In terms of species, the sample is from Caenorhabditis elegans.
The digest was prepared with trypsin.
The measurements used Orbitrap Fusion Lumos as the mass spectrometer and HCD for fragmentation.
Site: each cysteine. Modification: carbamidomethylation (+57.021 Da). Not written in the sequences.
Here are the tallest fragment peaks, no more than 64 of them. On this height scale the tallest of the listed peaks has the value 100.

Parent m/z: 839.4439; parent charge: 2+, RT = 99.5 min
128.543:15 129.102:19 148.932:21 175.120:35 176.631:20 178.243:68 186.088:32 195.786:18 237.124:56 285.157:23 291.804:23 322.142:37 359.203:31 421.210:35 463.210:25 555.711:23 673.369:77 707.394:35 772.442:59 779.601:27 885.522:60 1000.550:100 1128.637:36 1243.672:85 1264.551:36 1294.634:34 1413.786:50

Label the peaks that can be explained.
175.120 is y1 | 359.203 is y3 | 673.369 is y6 | 772.442 is y7 | 885.522 is y8 | 1000.550 is y9 | 1128.637 is y10 | 1243.672 is y11 | 1413.786 is y13 | 707.394 is y13^2+ | 322.142 is b3 | 237.124 is a2

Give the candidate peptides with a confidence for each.
TYGLDKDLVTNVSPR
Confidence: confident, 99%
Close rivals: none found

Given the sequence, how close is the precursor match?
-0.1 ppm, based on a calculated m/z of 839.4440.

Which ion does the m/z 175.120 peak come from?
m/z 175.120 corresponds to y1, i.e. the last residue (R), charge 1+.